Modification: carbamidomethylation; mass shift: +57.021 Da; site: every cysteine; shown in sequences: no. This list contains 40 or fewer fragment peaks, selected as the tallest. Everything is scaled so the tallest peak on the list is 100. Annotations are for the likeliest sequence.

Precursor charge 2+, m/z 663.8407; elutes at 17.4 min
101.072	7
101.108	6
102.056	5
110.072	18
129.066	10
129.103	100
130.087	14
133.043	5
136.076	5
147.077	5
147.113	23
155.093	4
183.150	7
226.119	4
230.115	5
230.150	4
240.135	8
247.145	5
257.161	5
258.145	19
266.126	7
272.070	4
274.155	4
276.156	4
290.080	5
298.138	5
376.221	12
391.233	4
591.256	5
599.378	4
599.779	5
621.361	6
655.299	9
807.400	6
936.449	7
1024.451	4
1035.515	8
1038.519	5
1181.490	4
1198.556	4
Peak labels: 147.113: y1; 376.221: y3; 807.400: y7; 936.449: y8; 1035.515: y9; 391.233: b3; 129.103: y1-H2O; 130.087: y1-NH3; 257.161: y2-H2O; 258.145: y2-NH3; 274.155: b2-H2O; 101.108: a1; 101.072: imm. Q; 102.056: imm. E; 133.043: imm. C(cam); 136.076: imm. Y
Best hit: KYVECSALTQK, probability 0.99
Mods: only the fixed ones
Formula: C57H95N15O19S
Protein match: Cell division control protein 42 homolog (CDC42, P60953)
Residues: 153-163
Species: Homo sapiens
Observed mass: 1325.667 Da

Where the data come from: Sample organism: Homo sapiens. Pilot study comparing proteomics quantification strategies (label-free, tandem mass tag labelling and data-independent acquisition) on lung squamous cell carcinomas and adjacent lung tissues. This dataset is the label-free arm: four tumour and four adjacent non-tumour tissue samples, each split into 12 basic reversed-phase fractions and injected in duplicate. Recorded for this sample: material: lung tissue; clinical group: lung squamous cell carcinoma tumor; method: label-free LC-MS/MS, Q Exactive, basic reversed-phase fractionation; fraction: bRPLC fraction 07. MS2 fragmentation method: HCD.